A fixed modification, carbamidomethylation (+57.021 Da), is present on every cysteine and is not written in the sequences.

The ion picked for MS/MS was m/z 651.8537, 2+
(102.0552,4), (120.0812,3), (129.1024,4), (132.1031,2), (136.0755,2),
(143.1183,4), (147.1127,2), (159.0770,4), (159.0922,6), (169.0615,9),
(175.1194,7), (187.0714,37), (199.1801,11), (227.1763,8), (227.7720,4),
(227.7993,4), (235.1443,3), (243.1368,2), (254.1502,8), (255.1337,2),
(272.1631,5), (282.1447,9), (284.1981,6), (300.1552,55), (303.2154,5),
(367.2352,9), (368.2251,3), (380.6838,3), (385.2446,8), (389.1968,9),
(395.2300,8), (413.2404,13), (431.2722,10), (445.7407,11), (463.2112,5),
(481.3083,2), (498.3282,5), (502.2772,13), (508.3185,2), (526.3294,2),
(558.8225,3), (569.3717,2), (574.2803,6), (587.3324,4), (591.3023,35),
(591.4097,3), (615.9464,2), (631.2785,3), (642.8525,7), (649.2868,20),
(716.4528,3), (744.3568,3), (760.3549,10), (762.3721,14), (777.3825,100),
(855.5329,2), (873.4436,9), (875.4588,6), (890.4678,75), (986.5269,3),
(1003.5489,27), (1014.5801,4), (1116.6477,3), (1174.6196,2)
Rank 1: EGLLLWCQRK, firm, 99%
Cleavages seen: 9 of 9
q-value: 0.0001
Labelled peaks: {"a1": 102.0552, "y1-H2O": 129.1024, "y1": 147.1127, "a2": 159.0770, "immonium W": 159.0922, "b2-H2O": 169.0615, "b2": 187.0714, "LL-CO internal": 199.1801, "LL internal": 227.1763, "a3": 272.1631, "b3-H2O": 282.1447, "GLL internal": 284.1981, "b3": 300.1552, "y2": 303.2154, "y5-NH3(2+)": 380.6838, "a4": 385.2446, "y5(2+)": 389.1968, "b4-H2O": 395.2300, "b4": 413.2404, "y3": 431.2722, "y6(2+)": 445.7407, "a5": 498.3282, "y7(2+)": 502.2772, "b5-H2O": 508.3185, "b5": 526.3294, "y8(2+)": 558.8225, "y4-NH3": 574.2803, "y9(2+)": 587.3324, "y4": 591.3023, "WCQR internal": 631.2785, "prec-H2O(2+)": 642.8525, "y5-NH3": 760.3549, "y5": 777.3825, "y6-NH3": 873.4436, "y6": 890.4678, "y7-NH3": 986.5269, "y7": 1003.5489, "y8": 1116.6477}

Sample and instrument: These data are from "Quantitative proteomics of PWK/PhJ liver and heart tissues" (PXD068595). The sample was obtained from Mus musculus. Sample conditions: strain: PWK/PhJ; material: heart. The protease here was trypsin. Which instrument and fragmentation? Orbitrap Exploris 480 and HCD.